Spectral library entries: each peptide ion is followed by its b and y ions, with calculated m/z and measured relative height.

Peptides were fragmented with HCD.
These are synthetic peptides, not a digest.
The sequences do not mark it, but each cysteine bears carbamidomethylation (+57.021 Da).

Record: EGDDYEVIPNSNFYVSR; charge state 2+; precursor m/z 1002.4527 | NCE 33
175.119 / 6% "y1";
187.071 / 1% "b2";
262.151 / 3% "y2";
302.098 / 2% "b3";
361.219 / 1% "y3";
417.125 / 5% "b4";
524.283 / 2% "y4";
580.189 / 3% "b5";
671.351 / 1% "y5";
709.231 / 5% "b6";
785.394 / 1% "y6";
794.394 / 1% "y13++";
808.300 / 3% "b7";
872.426 / 2% "y7";
986.469 / 2% "y8";
1083.522 / 100% "y9";
1196.606 / 24% "y10";
1295.674 / 12% "y11";
1424.717 / 6% "y12";
1587.780 / 1% "y13";
1702.807 / 1% "y14"

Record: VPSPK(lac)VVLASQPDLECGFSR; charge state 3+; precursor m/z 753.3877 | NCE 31
175.119 / 100% "y1";
197.128 / 14% "b2";
262.151 / 17% "y2";
284.160 / 10% "b3";
291.168 / 1% "b5++";
340.703 / 5% "b6++";
381.213 / 10% "b4";
390.237 / 23% "b7++";
446.779 / 12% "b8++";
466.241 / 30% "y4";
482.297 / 12% "b9++";
525.813 / 6% "b10++";
581.329 / 18% "b5";
589.843 / 7% "b11++";
680.398 / 71% "b6";
779.466 / 64% "b7";
892.550 / 42% "b8";
963.587 / 18% "b9";
988.001 / 25% "y17++";
1050.619 / 1% "b10";
1080.478 / 7% "y9";
1208.536 / 1% "y10";
1390.758 / 2% "b13"

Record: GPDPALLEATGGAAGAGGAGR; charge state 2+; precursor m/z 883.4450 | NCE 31
155.081 / 41% "b2";
175.119 / 87% "y1";
270.108 / 10% "b3";
417.220 / 2% "y5";
438.198 / 25% "b5";
488.258 / 4% "y6";
545.279 / 57% "y7";
551.282 / 22% "b6";
664.366 / 10% "b7";
687.353 / 5% "y9";
744.375 / 30% "y10";
748.894 / 8% "y18++";
801.396 / 26% "y11";
864.446 / 6% "b9";
902.444 / 51% "y12";
965.494 / 1% "b10";
973.481 / 22% "y13";
1102.524 / 28% "y14";
1150.574 / 100% "b13";
1215.608 / 53% "y15";
1221.611 / 8% "b14";
1399.729 / 5% "y17"

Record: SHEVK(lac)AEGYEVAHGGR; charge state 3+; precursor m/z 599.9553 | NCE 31
175.119 / 100% "y1";
213.614 / 1% "y4++";
225.098 / 19% "b2";
232.140 / 1% "y2";
249.133 / 4% "y5++";
289.162 / 12% "y3";
298.667 / 1% "y6++";
327.166 / 2% "b5++";
354.141 / 7% "b3";
363.188 / 1% "y7++";
426.221 / 10% "y4";
455.717 / 1% "b8++";
473.230 / 6% "y9++";
497.258 / 9% "y5";
596.326 / 5% "y6";
653.325 / 2% "b5";
724.362 / 4% "b6";
725.369 / 10% "y7";
853.405 / 3% "b7";
888.432 / 1% "y8";
910.427 / 2% "b8";
945.454 / 2% "y9";
1074.496 / 3% "y10";
1145.533 / 2% "y11";
1202.532 / 1% "b10"

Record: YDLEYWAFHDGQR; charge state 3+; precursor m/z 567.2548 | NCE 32
175.119 / 30% "y1";
279.098 / 90% "b2";
306.646 / 20% "y5++";
360.199 / 60% "y3";
380.180 / 45% "y6++";
392.182 / 100% "b3";
415.699 / 22% "y7++";
475.226 / 42% "y4";
508.738 / 71% "y8++";
590.270 / 77% "y9++";
612.285 / 91% "y5";
654.791 / 33% "y10++";
711.333 / 16% "y11++";
759.353 / 35% "y6";
768.847 / 12% "y12++";
830.390 / 97% "y7";
1016.470 / 25% "y8";
1308.576 / 3% "y10"

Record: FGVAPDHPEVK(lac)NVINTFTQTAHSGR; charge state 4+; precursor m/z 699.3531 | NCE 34
175.119 / 100% "y1";
205.097 / 67% "b2";
232.140 / 8% "y2";
304.166 / 54% "b3";
319.172 / 20% "y3";
375.203 / 8% "b4";
378.691 / 7% "y7++";
417.212 / 8% "b11+++";
429.215 / 10% "y8++";
455.226 / 13% "b12+++";
456.231 / 30% "y4";
472.255 / 39% "b5";
502.749 / 12% "y9++";
525.256 / 7% "b10++";
527.268 / 55% "y5";
553.273 / 17% "y10++";
610.294 / 24% "y11++";
628.316 / 32% "y6";
666.836 / 9% "y12++";
724.341 / 9% "b7";
731.870 / 9% "b13++";
756.375 / 32% "y7";
857.422 / 75% "y8";
1004.491 / 51% "y9";
1049.505 / 9% "b10";
1105.538 / 33% "y10";
1219.581 / 81% "y11";
1332.666 / 25% "y12";
1363.664 / 10% "b12";
1431.734 / 7% "y13"

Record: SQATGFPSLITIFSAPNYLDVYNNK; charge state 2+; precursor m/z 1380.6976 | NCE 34
147.113 / 22% "y1";
216.098 / 51% "b2";
261.156 / 25% "y2";
375.199 / 28% "y3";
538.262 / 44% "y4";
592.273 / 29% "b6";
637.330 / 45% "y5";
752.357 / 28% "y6";
1239.600 / 100% "y10";
1310.638 / 37% "y11";
1544.738 / 50% "y13";
1758.870 / 42% "y15"